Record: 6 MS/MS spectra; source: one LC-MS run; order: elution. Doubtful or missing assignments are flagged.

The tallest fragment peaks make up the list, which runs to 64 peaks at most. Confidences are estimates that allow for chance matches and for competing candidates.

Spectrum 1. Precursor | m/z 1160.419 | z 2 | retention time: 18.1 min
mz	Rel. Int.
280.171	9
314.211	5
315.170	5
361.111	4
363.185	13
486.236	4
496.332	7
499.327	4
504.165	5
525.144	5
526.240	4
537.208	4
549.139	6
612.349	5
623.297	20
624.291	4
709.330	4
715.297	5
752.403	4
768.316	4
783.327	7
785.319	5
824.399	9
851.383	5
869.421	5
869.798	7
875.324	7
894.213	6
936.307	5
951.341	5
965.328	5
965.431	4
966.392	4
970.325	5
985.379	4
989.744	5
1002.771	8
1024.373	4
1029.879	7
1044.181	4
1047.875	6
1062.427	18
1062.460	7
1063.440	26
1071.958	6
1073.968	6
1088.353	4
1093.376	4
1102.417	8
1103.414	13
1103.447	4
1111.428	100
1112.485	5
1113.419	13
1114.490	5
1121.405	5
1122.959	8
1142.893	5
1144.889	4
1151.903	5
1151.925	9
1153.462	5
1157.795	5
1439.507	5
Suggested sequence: KKGS[Phospho]LDS[Phospho]DNDDSDC[Carbamidomethyl]PYSEK
Posterior probability: 0.80
Matched peaks: 363.185 (y3), 526.240 (y4), 623.297 (y5), 783.327 (y6), 970.325 (b16-H2O++), 985.379 (y8), 1088.353 (b9-NH3), 1111.428 (p-H3PO4++), 1151.903 (p-NH3++), 1439.507 (b13-H3PO4)

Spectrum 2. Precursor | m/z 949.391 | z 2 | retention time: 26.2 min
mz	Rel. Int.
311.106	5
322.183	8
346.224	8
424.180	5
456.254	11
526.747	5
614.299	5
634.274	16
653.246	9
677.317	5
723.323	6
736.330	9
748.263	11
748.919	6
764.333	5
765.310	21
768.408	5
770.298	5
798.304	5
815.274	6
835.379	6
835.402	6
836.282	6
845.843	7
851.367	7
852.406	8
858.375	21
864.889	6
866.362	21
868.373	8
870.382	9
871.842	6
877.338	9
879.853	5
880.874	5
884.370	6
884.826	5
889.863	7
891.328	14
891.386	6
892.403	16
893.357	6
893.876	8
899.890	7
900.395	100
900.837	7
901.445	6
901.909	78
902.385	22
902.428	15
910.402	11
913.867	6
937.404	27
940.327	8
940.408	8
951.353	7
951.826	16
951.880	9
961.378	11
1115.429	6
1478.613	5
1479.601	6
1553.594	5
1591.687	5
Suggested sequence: AHLGSS[Phospho]DNVATMSNEER
Posterior probability: 0.55
Lower-ranked matches: AHLGS[Phospho]SDNVATMSNEER (confidence 0.45)
Localization is not certain.
Source protein: Soluble lamin-associated protein of 75 kDa (FAM169A, Q9Y6X4); Residues: 522-538
Matched peaks, assuming the first: 322.183 (b3), 634.274 (y5), 748.263 (b7), 764.333 (b8-H3PO4), 765.310 (y6), 864.889 (y16-H3PO4++), 866.362 (y7), 900.395 (p-H3PO4++), 913.867 (y16++), 937.404 (y8), 961.378 (b9), 1115.429 (b11-H2O), 1478.613 (y14-H3PO4), 1591.687 (y15-H3PO4)

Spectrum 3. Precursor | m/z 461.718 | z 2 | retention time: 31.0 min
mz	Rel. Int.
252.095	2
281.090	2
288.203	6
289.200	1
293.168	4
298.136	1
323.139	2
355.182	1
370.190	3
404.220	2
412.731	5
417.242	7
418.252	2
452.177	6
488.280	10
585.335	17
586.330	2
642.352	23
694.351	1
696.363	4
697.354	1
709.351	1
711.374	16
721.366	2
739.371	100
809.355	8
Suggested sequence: LS[Phospho]GPAELR
Posterior probability: 0.99
Modified residues: phosphorylation on S2; Explained intensity: 43%; Stretches of unproven order: L7-R8
Matched peaks: 281.090 (b2), 288.203 (y2), 293.168 (y5++), 412.731 (p-H3PO4++), 417.242 (y3), 488.280 (y4), 585.335 (y5), 642.352 (y6), 711.374 (y7-H3PO4), 809.355 (y7)

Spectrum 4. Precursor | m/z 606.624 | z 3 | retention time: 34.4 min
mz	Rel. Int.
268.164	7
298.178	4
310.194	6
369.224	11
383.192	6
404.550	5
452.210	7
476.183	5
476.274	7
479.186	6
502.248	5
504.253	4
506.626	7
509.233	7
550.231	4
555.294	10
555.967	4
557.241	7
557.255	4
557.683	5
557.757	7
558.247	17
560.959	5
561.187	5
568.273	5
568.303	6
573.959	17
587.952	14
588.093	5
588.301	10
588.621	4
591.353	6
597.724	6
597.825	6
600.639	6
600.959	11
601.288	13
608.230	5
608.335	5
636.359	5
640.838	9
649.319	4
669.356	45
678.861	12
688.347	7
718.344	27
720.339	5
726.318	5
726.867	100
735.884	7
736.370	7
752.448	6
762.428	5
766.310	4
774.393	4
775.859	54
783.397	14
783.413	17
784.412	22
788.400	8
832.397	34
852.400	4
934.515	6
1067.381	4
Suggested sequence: GPLDGS[Phospho]PYAQVQRPPR
Posterior probability: 0.99
Modified residues: phosphorylation on S6; Explained intensity: 56%; Source protein: Tensin-2 (TNS2, Q63HR2); Residues: 476-491; Stretches of unproven order: G1-P2, G5-Y8, A9-Q10, V11-R13, P14-R16
Matched peaks: 268.164 (b3), 369.224 (y3), 383.192 (b4), 476.274 (y8++), 509.233 (b6-H3PO4), 573.959 (p-H3PO4+++), 597.825 (y10-NH3++), 600.959 (p-NH3+++), 601.288 (p-NH3+++ isotope), 636.359 (y5-NH3), 640.838 (y11-H3PO4++), 669.356 (y12-H3PO4++), 718.344 (y12++), 726.867 (y13-H3PO4++), 752.448 (y6), 775.859 (y13++), 783.413 (y14-H3PO4++), 832.397 (y14++), 934.515 (y8-NH3)

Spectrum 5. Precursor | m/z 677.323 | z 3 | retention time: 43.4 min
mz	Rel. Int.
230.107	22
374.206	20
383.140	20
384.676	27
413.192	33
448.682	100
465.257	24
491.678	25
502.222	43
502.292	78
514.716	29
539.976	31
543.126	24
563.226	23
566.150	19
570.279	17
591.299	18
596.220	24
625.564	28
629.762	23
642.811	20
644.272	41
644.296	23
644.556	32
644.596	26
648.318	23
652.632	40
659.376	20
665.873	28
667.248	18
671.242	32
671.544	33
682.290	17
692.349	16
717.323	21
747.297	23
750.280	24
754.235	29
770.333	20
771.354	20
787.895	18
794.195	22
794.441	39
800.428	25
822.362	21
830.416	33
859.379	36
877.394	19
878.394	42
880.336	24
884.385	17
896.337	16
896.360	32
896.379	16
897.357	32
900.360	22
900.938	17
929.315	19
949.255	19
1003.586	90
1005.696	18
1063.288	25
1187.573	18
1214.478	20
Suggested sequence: RSS[Phospho]QGATQMPLYSSPIVK
Posterior probability: 0.45
Lower-ranked matches: RS[Phospho]SQGATQMPLYSSPIVK (confidence 0.40)
Localization is not certain.
Source protein: Hormone-sensitive lipase (LIPE, Q05469); Residues: 949-966
Matched peaks, assuming the first: 374.206 (internal-PLY), 383.140 (a3), 448.682 (b8++), 502.292 (y9++), 570.279 (b11-H3PO4++), 596.220 (b5), 667.248 (b6), 750.280 (b7-H2O), 884.385 (b16-NH3++), 896.360 (b8), 897.357 (b8 isotope), 1003.586 (y9)

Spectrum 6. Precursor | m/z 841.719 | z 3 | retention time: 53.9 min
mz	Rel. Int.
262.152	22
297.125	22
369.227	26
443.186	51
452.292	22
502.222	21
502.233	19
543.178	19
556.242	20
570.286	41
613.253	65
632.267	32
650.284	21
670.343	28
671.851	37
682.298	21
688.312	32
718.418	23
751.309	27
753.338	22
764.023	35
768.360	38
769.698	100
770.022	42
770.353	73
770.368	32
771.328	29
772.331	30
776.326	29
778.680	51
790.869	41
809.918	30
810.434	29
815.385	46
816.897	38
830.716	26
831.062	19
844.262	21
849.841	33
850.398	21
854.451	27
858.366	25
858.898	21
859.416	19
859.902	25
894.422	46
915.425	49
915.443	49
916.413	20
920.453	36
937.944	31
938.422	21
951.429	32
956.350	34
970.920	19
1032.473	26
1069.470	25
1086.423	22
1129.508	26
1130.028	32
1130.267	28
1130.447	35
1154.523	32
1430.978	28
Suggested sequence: ESPFSTSASPLLS[Phospho]GSQHFDVPPR
Posterior probability: 0.60
Lower-ranked matches: ESPFSTSASPLLSGS[Phospho]QHFDVPPR (confidence 0.15); ESPFSTSAS[Phospho]PLLSGSQHFDVPPR (confidence 0.15)
Localization is not certain.
Source protein: Exportin-1 (XPO1, O14980); Residues: 383-405
Matched peaks, assuming the first: 369.227 (y3), 443.186 (b4-H2O), 570.286 (y10++), 769.698 (y21+++), 809.918 (y15-H3PO4++), 815.385 (y14++), 850.398 (y15-NH3++), 858.898 (y15++), 894.422 (y16++), 937.944 (y17++), 970.920 (b18++), 1069.470 (b20-NH3++)

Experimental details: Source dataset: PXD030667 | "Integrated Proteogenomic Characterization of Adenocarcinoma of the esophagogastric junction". Sample organism: Homo sapiens. The protease here was trypsin. Run on autoflex.